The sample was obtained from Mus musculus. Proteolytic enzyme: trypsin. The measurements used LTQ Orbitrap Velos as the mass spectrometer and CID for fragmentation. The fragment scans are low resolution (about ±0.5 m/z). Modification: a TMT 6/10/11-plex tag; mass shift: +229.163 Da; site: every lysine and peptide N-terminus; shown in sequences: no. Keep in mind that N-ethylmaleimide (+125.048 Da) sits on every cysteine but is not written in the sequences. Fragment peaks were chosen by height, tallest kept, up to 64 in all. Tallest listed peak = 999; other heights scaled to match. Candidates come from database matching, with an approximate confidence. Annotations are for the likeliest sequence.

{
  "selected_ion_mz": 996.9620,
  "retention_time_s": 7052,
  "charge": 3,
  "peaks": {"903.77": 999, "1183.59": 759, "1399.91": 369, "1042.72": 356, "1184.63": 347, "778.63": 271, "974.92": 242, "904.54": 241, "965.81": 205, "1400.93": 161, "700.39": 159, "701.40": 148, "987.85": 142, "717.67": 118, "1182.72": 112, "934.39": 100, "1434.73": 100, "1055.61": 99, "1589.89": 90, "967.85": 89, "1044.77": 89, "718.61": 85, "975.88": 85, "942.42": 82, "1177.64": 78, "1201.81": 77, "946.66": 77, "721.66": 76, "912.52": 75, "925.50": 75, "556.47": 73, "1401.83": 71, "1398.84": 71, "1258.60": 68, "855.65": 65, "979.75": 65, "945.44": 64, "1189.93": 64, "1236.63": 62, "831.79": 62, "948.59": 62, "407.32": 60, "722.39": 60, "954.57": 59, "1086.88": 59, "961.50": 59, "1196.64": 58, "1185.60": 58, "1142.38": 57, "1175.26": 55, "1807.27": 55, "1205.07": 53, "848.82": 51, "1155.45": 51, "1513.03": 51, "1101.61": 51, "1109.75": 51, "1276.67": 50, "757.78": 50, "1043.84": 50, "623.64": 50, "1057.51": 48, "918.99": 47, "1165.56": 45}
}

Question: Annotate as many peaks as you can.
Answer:
mz,ion
556.47,b3
700.39,b5
903.77,y12^2+
925.50,b7-NH3
942.42,b7
967.85,y13^2+
1042.72,y5
1043.84,y5 13C
1055.61,b8
1183.59,b9
1184.63,b9 13C
1189.93,y6
1399.91,y8
1400.93,y8 13C
1513.03,y9
1589.89,b13

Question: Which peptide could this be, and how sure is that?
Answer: NVLSGQNLQPPVIPLFPVIKK
Confidence in the match: near certain